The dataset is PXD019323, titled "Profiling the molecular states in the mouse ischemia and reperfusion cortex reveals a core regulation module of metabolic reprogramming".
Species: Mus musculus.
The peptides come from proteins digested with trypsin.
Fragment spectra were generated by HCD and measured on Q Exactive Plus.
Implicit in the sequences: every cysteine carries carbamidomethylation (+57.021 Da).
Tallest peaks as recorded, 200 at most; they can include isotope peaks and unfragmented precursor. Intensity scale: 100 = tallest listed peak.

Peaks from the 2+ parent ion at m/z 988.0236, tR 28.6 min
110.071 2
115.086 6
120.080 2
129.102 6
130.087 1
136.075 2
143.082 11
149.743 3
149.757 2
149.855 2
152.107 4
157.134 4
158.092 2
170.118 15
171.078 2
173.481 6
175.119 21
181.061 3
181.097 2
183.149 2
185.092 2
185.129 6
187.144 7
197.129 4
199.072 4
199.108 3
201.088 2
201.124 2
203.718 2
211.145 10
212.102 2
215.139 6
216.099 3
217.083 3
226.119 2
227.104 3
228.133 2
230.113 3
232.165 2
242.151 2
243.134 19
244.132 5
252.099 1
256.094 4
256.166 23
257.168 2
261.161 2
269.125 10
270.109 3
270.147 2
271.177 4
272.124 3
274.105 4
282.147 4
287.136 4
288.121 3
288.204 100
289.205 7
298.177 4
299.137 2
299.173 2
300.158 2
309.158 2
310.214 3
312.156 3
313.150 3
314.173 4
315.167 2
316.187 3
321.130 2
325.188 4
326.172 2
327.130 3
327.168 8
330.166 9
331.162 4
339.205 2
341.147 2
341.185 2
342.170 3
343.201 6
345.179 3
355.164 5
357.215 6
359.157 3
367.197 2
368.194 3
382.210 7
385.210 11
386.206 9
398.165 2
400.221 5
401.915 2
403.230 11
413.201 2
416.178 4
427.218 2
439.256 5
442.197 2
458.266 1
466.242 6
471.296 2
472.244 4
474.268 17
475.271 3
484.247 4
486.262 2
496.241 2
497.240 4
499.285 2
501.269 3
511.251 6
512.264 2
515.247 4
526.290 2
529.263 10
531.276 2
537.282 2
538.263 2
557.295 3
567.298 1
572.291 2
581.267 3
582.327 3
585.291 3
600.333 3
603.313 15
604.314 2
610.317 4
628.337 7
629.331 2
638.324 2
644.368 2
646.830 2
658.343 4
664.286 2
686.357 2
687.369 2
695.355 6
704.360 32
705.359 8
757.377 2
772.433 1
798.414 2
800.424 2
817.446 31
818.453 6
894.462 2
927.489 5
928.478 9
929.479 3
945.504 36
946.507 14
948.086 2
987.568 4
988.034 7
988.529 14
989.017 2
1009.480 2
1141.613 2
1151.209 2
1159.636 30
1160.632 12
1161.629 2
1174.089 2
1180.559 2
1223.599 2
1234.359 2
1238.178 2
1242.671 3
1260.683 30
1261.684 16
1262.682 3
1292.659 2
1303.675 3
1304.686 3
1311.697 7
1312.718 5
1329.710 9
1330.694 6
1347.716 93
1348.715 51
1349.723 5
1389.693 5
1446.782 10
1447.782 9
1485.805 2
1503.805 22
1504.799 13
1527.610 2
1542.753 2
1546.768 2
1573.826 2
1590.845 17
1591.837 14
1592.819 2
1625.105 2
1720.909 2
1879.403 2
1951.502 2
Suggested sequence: AALESGVSTK(+86.04)QLTEADLR, 90%
PTMs: hydroxyisobutyrylation on K10; Formula: C83H143N23O32; Calculated monoisotopic mass: 1974.0269 Da; Matched intensity: 71%; Bonds covered: 16 of 17; Taxon: Mus musculus; Order taken from the database: none
Annotated peaks: 115.086 a2+ | 143.082 b2+ | 157.134 int(AL-CO) | 158.092 y1-NH3+ | 175.119 y1+ | 185.129 int(AL) | 187.144 int(LT-CO) | 197.129 int(LT-H2O) | 199.072 int(ES-H2O) | 201.088 int(EA) | 215.139 int(LT) | 217.083 int(ES) | 226.119 int(SGV-H2O) | 242.151 int(QL) | 243.134 int(LE) | 244.132 int(SGV) | 256.094 int(ESG-H2O) | 256.166 b3+ | 257.168 b3+ iso1 | 271.177 y2-NH3+ | 274.105 int(ESG) | 288.204 y2+ | 289.205 y2+ iso1 | 298.177 int(TK(+86.04)-H2O) | 300.158 int(ADL) | 312.156 int(LES-H2O) | 314.173 int(ALE) | 316.187 int(TK(+86.04)) | 330.166 int(LES) | 331.162 int(SGVS) | 343.201 int(K(+86.04)Q) | 345.179 int(GVST) | 357.215 a4+ | 367.197 b4-H2O+ | 385.210 b4+ | 386.206 y3-NH3+ | 403.230 y3+ | 472.244 b5+ | 474.268 y4+ | 475.271 y4+ iso1 | 501.269 a6+ | 511.251 b6-H2O+ | 529.263 b6+ | 531.276 int(STK(+86.04)Q) | 600.333 a7+ | 603.313 y5+ | 604.314 y5+ iso1 | 610.317 b7-H2O+ | 628.337 b7+ | 704.360 y6+ | 705.359 y6+ iso1 | 800.424 y7-NH3+ | 817.446 y7+ | 818.453 y7+ iso1 | 927.489 y8-H2O+ | 928.478 y8-NH3+ | 929.479 y8-NH3+ iso1 | 945.504 y8+ | 946.507 y8+ iso1 | 1159.636 y9+ | 1160.632 y9+ iso1 | 1161.629 y9+ iso2 | 1242.671 y10-H2O+ | 1260.683 y10+ | 1261.684 y10+ iso1 | 1262.682 y10+ iso2 | 1329.710 y11-H2O+ | 1330.694 y11-NH3+ | 1347.716 y11+ | 1348.715 y11+ iso1 | 1349.723 y11+ iso2 | 1446.782 y12+ | 1447.782 y12+ iso1 | 1485.805 y13-H2O+ | 1503.805 y13+ | 1504.799 y13+ iso1 | 1590.845 y14+ | 1591.837 y14+ iso1